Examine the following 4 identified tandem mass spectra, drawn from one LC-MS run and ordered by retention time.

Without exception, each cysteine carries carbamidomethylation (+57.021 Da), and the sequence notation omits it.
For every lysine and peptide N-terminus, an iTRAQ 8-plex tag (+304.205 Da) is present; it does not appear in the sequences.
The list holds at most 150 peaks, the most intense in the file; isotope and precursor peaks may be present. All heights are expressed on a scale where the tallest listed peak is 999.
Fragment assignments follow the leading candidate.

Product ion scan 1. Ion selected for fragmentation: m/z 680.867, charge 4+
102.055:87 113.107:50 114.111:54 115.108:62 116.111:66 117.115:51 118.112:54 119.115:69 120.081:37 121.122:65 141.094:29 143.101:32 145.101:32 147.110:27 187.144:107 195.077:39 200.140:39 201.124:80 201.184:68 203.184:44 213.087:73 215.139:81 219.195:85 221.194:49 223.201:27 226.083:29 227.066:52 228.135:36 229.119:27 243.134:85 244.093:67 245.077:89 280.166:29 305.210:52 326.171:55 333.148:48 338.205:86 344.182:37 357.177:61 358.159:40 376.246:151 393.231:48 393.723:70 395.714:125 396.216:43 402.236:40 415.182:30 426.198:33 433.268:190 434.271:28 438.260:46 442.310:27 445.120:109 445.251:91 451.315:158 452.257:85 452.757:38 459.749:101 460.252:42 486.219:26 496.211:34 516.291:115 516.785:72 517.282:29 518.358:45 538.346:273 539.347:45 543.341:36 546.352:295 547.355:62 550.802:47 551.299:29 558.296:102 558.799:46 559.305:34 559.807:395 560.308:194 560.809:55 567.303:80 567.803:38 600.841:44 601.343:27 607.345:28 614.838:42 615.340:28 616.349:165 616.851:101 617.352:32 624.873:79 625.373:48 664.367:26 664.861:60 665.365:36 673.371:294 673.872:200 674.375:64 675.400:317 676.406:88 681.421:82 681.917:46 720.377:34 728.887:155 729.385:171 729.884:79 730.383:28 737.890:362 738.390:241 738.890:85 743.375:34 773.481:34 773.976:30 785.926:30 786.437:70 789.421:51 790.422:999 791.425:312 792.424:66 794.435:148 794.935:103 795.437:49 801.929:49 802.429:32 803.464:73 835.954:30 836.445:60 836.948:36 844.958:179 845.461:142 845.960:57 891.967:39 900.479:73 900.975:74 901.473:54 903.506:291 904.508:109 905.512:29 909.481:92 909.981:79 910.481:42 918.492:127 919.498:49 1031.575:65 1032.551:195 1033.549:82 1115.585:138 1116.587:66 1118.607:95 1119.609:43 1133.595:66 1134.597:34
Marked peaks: [(451.315, "y1 +K"), (538.346, "y2 +S"), (338.205, "y3(2+) +H"), (803.464, "y4 +Q"), (402.236, "y4(2+)"), (918.492, "y5 +D"), (459.749, "y5(2+)"), (1031.575, "y6 +L"), (516.291, "y6(2+)"), (1118.607, "y7 +S"), (559.807, "y7(2+)"), (616.349, "y8(2+) +L"), (673.371, "y9(2+) +N"), (737.890, "y10(2+) +E"), (794.435, "y11(2+) +L"), (844.958, "y12(2+) +T"), (909.481, "y13(2+) +E"), (376.246, "b1 +A"), (433.268, "b2 +G"), (546.352, "b3 +I"), (675.400, "b4 +E"), (790.422, "b5 +D"), (903.506, "b6 +I"), (1032.551, "b7 +E"), (1133.595, "b8 +T"), (786.437, "y4-NH3"), (393.231, "y4-H2O(2+)"), (393.723, "y4-NH3(2+)"), (900.479, "y5-H2O"), (550.802, "y7-H2O(2+)"), (607.345, "y8-H2O(2+)"), (664.367, "y9-H2O(2+)"), (664.861, "y9-NH3(2+)"), (728.887, "y10-H2O(2+)"), (729.385, "y10-NH3(2+)"), (785.926, "y11-NH3(2+)"), (835.954, "y12-H2O(2+)"), (836.445, "y12-NH3(2+)"), (1115.585, "b8-H2O"), (518.358, "a3"), (187.144, "int. TL-CO"), (200.140, "int. NL-CO"), (201.124, "int. LS"), (215.139, "int. TL"), (226.083, "int. EN-H2O"), (227.066, "int. ED-H2O"), (228.135, "int. NL"), (229.119, "int. DI"), (243.134, "int. IE"), (244.093, "int. EN"), (245.077, "int. ED"), (326.171, "int. IET-H2O"), (344.182, "int. IET"), (357.177, "int. LEN"), (358.159, "int. IED"), (415.182, "int. GIED"), (102.055, "imm(E)"), (305.210, "intact tag"), (113.107, "reporter ion"), (114.111, "reporter ion"), (115.108, "reporter ion"), (116.111, "reporter ion"), (117.115, "reporter ion"), (118.112, "reporter ion"), (119.115, "reporter ion"), (121.122, "reporter ion"), (434.271, "b2 13C"), (460.252, "y5(2+) 13C"), (516.785, "y6(2+) 13C"), (517.282, "y6(2+) 13C2"), (539.347, "y2 13C"), (547.355, "b3 13C"), (551.299, "y7-H2O(2+) 13C"), (560.308, "y7(2+) 13C"), (560.809, "y7(2+) 13C2"), (616.851, "y8(2+) 13C"), (617.352, "y8(2+) 13C2"), (665.365, "y9-NH3(2+) 13C"), (673.872, "y9(2+) 13C"), (674.375, "y9(2+) 13C2"), (676.406, "b4 13C"), (729.884, "y10-NH3(2+) 13C"), (730.383, "y10-NH3(2+) 13C2"), (738.390, "y10(2+) 13C"), (738.890, "y10(2+) 13C2"), (791.425, "b5 13C"), (792.424, "b5 13C2"), (794.935, "y11(2+) 13C"), (795.437, "y11(2+) 13C2"), (836.948, "y12-NH3(2+) 13C"), (845.461, "y12(2+) 13C"), (845.960, "y12(2+) 13C2"), (901.473, "y5-H2O 13C"), (904.508, "b6 13C"), (905.512, "b6 13C2"), (909.981, "y13(2+) 13C"), (910.481, "y13(2+) 13C2"), (919.498, "y5 13C"), (1033.549, "b7 13C"), (1116.587, "b8-H2O 13C"), (1119.609, "y7 13C"), (1134.597, "b8 13C")]
Best candidate: AGIEDIETLENLSLDQHSK, very strong
Modified residues: only the fixed ones
Calculated monoisotopic mass: 2719.4490 Da
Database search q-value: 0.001
Protein match: PDZ domain-containing protein 8 (Pdzd8, D3ZXY2)
Observed mass: 2719.439 Da
Stretches of unproven order: none

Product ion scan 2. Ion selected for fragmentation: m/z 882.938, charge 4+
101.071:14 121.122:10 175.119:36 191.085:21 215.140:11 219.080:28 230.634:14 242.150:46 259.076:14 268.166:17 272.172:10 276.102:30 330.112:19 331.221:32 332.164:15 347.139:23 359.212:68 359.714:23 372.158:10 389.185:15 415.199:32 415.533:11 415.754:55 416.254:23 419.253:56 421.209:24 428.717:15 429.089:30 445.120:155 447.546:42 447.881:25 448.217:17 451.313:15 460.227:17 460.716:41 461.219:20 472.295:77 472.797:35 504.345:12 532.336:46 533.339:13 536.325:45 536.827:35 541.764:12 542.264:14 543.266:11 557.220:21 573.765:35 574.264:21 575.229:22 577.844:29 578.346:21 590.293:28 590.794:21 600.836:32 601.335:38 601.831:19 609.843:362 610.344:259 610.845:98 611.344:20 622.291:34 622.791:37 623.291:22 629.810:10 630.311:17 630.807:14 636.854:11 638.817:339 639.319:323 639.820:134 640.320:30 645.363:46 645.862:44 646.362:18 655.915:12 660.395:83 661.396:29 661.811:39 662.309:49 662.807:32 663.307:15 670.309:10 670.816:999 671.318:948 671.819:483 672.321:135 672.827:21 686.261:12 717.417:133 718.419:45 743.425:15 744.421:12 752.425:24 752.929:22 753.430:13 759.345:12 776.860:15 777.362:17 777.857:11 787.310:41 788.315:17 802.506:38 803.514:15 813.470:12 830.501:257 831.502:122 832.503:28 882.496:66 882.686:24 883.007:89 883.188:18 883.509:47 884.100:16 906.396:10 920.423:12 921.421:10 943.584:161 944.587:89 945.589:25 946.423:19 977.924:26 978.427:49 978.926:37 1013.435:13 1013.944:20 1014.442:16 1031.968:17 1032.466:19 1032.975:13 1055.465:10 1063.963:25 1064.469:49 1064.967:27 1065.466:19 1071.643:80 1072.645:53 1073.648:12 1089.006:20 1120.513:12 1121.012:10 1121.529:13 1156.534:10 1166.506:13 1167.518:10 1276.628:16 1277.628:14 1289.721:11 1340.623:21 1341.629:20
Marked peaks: [(175.119, "y1 +R"), (331.221, "y2 +R"), (230.634, "y3(2+) +E"), (920.423, "y7"), (460.716, "y7(2+)"), (573.765, "y9(2+) +PE"), (622.291, "y10(2+) +P"), (415.199, "y10(3+)"), (1340.623, "y11 +P"), (670.816, "y11(2+)"), (447.546, "y11(3+)"), (776.860, "y13(2+) +PD"), (977.924, "y17(2+)"), (1013.435, "y18(2+) +A"), (1063.963, "y19(2+) +T"), (1120.513, "y20(2+) +I"), (419.253, "b1 +N"), (532.336, "b2 +L"), (660.395, "b3 +Q"), (717.417, "b4 +G"), (830.501, "b5 +L"), (943.584, "b6 +L"), (1071.643, "b7 +Q"), (1289.721, "b9 +M(ox)A"), (428.717, "y7-CH4SO(2+)"), (541.764, "y9-CH4SO(2+)"), (590.293, "y10-CH4SO(2+)"), (1276.628, "y11-CH4SO"), (638.817, "y11-CH4SO(2+)"), (661.811, "y11-H2O(2+)"), (662.309, "y11-NH3(2+)"), (1031.968, "y19-CH4SO(2+)"), (1055.465, "y19-NH3(2+)"), (813.470, "b5-NH3"), (504.345, "a2"), (802.506, "a5"), (191.085, "int. M(ox)A-CO"), (215.140, "int. IT"), (219.080, "int. M(ox)A"), (242.150, "int. LQ"), (276.102, "int. QM(ox)"), (332.164, "int. M(ox)AI"), (347.139, "int. QM(ox)A"), (389.185, "int. LQM(ox)"), (421.209, "int. PPPE"), (460.227, "int. LQM(ox)A"), (101.071, "imm(Q)"), (121.122, "reporter ion"), (415.533, "y10(3+) 13C"), (447.881, "y11(3+) 13C"), (448.217, "y11(3+) 13C2"), (461.219, "y7(2+) 13C"), (533.339, "b2 13C"), (542.264, "y9-CH4SO(2+) 13C"), (574.264, "y9(2+) 13C"), (590.794, "y10-CH4SO(2+) 13C"), (622.791, "y10(2+) 13C"), (623.291, "y10(2+) 13C2"), (639.319, "y11-CH4SO(2+) 13C"), (639.820, "y11-CH4SO(2+) 13C2"), (640.320, "y11-CH4SO(2+) 13C3"), (661.396, "b3 13C"), (662.807, "y11-NH3(2+) 13C"), (663.307, "y11-NH3(2+) 13C2"), (671.318, "y11(2+) 13C"), (671.819, "y11(2+) 13C2"), (672.321, "y11(2+) 13C3"), (718.419, "b4 13C"), (777.362, "y13(2+) 13C"), (777.857, "y13(2+) 13C2"), (803.514, "a5 13C"), (831.502, "b5 13C"), (832.503, "b5 13C2"), (921.421, "y7 13C"), (944.587, "b6 13C"), (945.589, "b6 13C2"), (978.427, "y17(2+) 13C"), (978.926, "y17(2+) 13C2"), (1013.944, "y18(2+) 13C"), (1014.442, "y18(2+) 13C2"), (1032.466, "y19-CH4SO(2+) 13C"), (1032.975, "y19-CH4SO(2+) 13C2"), (1064.469, "y19(2+) 13C"), (1064.967, "y19(2+) 13C2"), (1065.466, "y19(2+) 13C3"), (1072.645, "b7 13C"), (1073.648, "b7 13C2"), (1121.012, "y20(2+) 13C"), (1121.529, "y20(2+) 13C2"), (1277.628, "y11-CH4SO 13C"), (1341.629, "y11 13C")]
Best candidate: NLQGLLQM(ox)AITAGSEEPDPPPEPM(ox)SEERR, very strong
Modified residues: oxidation on M8 and oxidation on M24
Calculated monoisotopic mass: 3527.7179 Da
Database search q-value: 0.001
Protein match: Hsp70-binding protein 1 (Hspbp1, Q6IMX7)
Observed mass: 3527.723 Da
Stretches of unproven order: M8-A9, G13-E16, P17-D18, P21-E22, P23-E26

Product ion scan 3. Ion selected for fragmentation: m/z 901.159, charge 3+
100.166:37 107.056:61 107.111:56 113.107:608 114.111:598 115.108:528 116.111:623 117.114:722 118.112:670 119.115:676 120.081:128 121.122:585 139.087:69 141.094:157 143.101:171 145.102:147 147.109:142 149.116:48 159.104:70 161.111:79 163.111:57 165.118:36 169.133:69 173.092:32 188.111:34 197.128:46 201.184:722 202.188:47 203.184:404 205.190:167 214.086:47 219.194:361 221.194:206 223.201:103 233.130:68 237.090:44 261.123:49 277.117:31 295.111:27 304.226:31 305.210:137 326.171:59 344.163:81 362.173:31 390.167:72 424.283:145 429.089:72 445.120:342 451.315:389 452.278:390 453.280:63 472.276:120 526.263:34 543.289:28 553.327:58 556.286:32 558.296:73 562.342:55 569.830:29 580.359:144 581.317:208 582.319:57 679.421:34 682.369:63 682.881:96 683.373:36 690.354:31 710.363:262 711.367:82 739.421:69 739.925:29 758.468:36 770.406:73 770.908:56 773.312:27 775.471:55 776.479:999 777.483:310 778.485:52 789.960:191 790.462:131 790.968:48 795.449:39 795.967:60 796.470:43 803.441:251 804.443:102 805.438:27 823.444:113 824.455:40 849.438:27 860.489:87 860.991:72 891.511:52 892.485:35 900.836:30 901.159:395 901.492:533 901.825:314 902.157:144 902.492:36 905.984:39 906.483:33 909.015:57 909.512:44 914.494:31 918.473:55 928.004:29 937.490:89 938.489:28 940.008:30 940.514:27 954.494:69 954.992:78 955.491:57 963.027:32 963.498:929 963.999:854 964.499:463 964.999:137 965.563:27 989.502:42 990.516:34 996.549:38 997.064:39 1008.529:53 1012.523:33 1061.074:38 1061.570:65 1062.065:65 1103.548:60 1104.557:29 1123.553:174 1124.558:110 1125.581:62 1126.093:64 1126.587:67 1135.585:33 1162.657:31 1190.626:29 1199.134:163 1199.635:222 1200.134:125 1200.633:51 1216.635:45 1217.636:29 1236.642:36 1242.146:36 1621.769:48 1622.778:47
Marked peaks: [(451.315, "y1 +K"), (580.359, "y2 +E"), (679.421, "y3 +V"), (776.479, "y4 +P"), (891.511, "y5 +D"), (553.327, "y7(2+) +TL"), (1162.657, "y8 +G"), (789.960, "y11(2+) +LFR"), (940.008, "y14(2+) +NAD"), (996.549, "y15(2+) +L"), (1061.074, "y16(2+) +E"), (1125.581, "y17(2+) +E"), (452.278, "b1 +F"), (581.317, "b2 +E"), (710.363, "b3 +E"), (823.444, "b4 +L"), (937.490, "b5 +N"), (1008.529, "b6 +A"), (1123.553, "b7 +D"), (1236.642, "b8 +L"), (770.406, "b10(2+) +FR"), (849.438, "b12(2+) +GT"), (905.984, "b13(2+) +L"), (963.498, "b14(2+) +D"), (1061.570, "b16(2+) +PV"), (562.342, "y2-H2O"), (758.468, "y4-H2O"), (954.494, "b14-H2O(2+)"), (424.283, "a1"), (682.369, "a3"), (795.449, "a4"), (901.159, "prec(3+)"), (169.133, "int. PV-CO"), (197.128, "int. PV"), (326.171, "int. LDP"), (305.210, "intact tag"), (113.107, "reporter ion"), (114.111, "reporter ion"), (115.108, "reporter ion"), (116.111, "reporter ion"), (117.114, "reporter ion"), (118.112, "reporter ion"), (119.115, "reporter ion"), (121.122, "reporter ion"), (453.280, "b1 13C"), (582.319, "b2 13C"), (683.373, "a3 13C"), (711.367, "b3 13C"), (770.908, "b10(2+) 13C"), (777.483, "y4 13C"), (778.485, "y4 13C2"), (790.462, "y11(2+) 13C"), (790.968, "y11(2+) 13C2"), (824.455, "b4 13C"), (901.492, "prec(3+) 13C"), (901.825, "prec(3+) 13C2"), (902.157, "prec(3+) 13C3"), (906.483, "b13(2+) 13C"), (938.489, "b5 13C"), (940.514, "y14(2+) 13C"), (954.992, "b14-H2O(2+) 13C"), (955.491, "b14-H2O(2+) 13C2"), (963.999, "b14(2+) 13C"), (964.499, "b14(2+) 13C2"), (964.999, "b14(2+) 13C3"), (997.064, "y15(2+) 13C"), (1062.065, "b16(2+) 13C"), (1124.558, "b7 13C"), (1126.093, "y17(2+) 13C"), (1126.587, "y17(2+) 13C2")]
Best candidate: FEELNADLFRGTLDPVEK, very strong
Modified residues: only the fixed ones
Calculated monoisotopic mass: 2700.4584 Da
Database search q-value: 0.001
Observed mass: 2700.455 Da
Stretches of unproven order: F9-R10

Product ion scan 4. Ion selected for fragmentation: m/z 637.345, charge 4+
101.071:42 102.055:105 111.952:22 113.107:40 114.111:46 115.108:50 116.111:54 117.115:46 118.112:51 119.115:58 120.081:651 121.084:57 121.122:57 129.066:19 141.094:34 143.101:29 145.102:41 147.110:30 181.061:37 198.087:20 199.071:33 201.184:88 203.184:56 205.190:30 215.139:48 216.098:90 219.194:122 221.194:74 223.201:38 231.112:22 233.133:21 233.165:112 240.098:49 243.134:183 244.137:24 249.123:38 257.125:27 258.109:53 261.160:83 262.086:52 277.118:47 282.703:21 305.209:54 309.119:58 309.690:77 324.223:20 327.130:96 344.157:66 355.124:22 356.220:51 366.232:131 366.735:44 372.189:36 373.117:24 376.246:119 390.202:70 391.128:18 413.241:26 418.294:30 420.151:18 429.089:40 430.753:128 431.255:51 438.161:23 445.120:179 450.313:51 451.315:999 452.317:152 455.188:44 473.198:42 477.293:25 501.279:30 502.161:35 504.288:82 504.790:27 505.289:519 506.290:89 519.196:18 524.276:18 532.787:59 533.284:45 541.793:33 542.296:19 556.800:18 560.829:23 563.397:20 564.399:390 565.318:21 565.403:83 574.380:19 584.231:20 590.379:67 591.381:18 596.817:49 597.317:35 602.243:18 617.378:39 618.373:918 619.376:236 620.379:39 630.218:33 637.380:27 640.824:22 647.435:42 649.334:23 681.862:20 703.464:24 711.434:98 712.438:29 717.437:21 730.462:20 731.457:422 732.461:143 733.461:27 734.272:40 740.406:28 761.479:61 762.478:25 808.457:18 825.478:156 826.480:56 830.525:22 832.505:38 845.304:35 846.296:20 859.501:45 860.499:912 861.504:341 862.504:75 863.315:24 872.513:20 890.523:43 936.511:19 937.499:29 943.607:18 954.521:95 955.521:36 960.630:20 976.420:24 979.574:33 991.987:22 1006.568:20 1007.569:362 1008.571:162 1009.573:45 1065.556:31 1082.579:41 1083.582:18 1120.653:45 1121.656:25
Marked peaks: [(451.315, "y1 +K"), (564.399, "y2 +I"), (282.703, "y2(2+)"), (711.434, "y3 +M(ox)"), (356.220, "y3(2+)"), (825.478, "y4 +N"), (413.241, "y4(2+)"), (954.521, "y5 +E"), (1082.579, "y6 +Q"), (541.793, "y6(2+)"), (649.334, "y8(2+) +SQ"), (376.246, "b1 +A"), (505.289, "b2 +E"), (618.373, "b3 +L"), (731.457, "b4 +L"), (860.499, "b5 +E"), (1007.569, "b6 +F"), (1120.653, "b7 +L"), (647.435, "y3-CH4SO"), (324.223, "y3-CH4SO(2+)"), (761.479, "y4-CH4SO"), (808.457, "y4-NH3"), (890.523, "y5-CH4SO"), (936.511, "y5-H2O"), (937.499, "y5-NH3"), (1065.556, "y6-NH3"), (532.787, "y6-H2O(2+)"), (596.817, "y7-H2O(2+)"), (640.824, "y8-NH3(2+)"), (477.293, "a2"), (590.379, "a3"), (703.464, "a4"), (832.505, "a5"), (979.574, "a6"), (198.087, "int. SQ-H2O"), (215.139, "int. EL-CO"), (216.098, "int. SQ"), (233.165, "int. FL-CO"), (240.098, "int. QE-H2O"), (243.134, "int. EL"), (249.123, "int. EF-CO"), (257.125, "int. QQ"), (258.109, "int. QE"), (261.160, "int. FL"), (262.086, "int. NM(ox)"), (277.118, "int. EF"), (344.157, "int. SQQ"), (372.189, "int. LEF-H2O"), (373.117, "int. ENM(ox)-H2O"), (390.202, "int. LEF"), (391.128, "int. ENM(ox)"), (473.198, "int. ESQQ"), (101.071, "imm(Q)"), (102.055, "imm(E)"), (305.209, "intact tag"), (113.107, "reporter ion"), (114.111, "reporter ion"), (115.108, "reporter ion"), (116.111, "reporter ion"), (117.115, "reporter ion"), (118.112, "reporter ion"), (119.115, "reporter ion"), (121.122, "reporter ion"), (244.137, "int. EL 13C"), (452.317, "y1 13C"), (506.290, "b2 13C"), (533.284, "y6-H2O(2+) 13C"), (542.296, "y6(2+) 13C"), (565.403, "y2 13C"), (591.381, "a3 13C"), (597.317, "y7-H2O(2+) 13C"), (619.376, "b3 13C"), (620.379, "b3 13C2"), (712.438, "y3 13C"), (732.461, "b4 13C"), (733.461, "b4 13C2"), (762.478, "y4-CH4SO 13C"), (826.480, "y4 13C"), (861.504, "b5 13C"), (862.504, "b5 13C2"), (955.521, "y5 13C"), (1008.571, "b6 13C"), (1009.573, "b6 13C2"), (1083.582, "y6 13C"), (1121.656, "b7 13C")]
Best candidate: AELLEFLESQQENM(ox)IK, very strong
Modified residues: oxidation on M14
Calculated monoisotopic mass: 2545.3559 Da
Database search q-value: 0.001
Protein match: DnaJ heat shock protein family (Hsp40) member C13 (Dnajc13, A0A8I6AFJ7)
Observed mass: 2545.351 Da
Stretches of unproven order: S9-Q10

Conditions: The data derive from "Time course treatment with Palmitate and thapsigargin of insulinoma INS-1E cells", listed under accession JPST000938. This sample is of Rattus rattus origin. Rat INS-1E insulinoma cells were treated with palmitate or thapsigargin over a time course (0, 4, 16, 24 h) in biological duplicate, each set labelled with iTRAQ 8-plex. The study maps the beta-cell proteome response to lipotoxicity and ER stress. Sample details: material: INS-1E insulinoma cells; strain: INS-1E. Peptides were produced with trypsin as the protease. The spectra come from LTQ Orbitrap Velos, and fragmentation was by HCD.